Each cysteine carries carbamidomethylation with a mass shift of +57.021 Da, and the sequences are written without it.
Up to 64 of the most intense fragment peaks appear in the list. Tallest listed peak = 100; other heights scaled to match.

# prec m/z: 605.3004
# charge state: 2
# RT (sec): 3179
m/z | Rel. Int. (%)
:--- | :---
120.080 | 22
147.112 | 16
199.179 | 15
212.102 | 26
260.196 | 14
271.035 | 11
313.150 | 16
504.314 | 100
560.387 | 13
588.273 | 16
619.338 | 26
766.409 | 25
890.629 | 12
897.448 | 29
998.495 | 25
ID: NPTMFDPFLK
Reliability: firm
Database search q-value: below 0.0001
Species: Caenorhabditis elegans
Neutral mass: 1208.586 Da
Order taken from the database: N1-P2, P7-F8
Peak labels:
y4	504.314
y7	897.448
y5	619.338
b2	212.102
y8	998.495
y6	766.409
Imm-F	120.080
y1	147.112
b3	313.150
y2	260.196

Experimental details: Source organism: Caenorhabditis elegans. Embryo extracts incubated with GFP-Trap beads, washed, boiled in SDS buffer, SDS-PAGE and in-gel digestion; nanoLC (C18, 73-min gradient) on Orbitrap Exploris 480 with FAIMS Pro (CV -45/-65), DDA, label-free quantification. Sample details: material: embryos; treatment: heat stress (26 °C); extract: GFP-Trap immunoprecipitation. Digest: trypsin. Spectra were recorded on Orbitrap Exploris 480 using HCD fragmentation.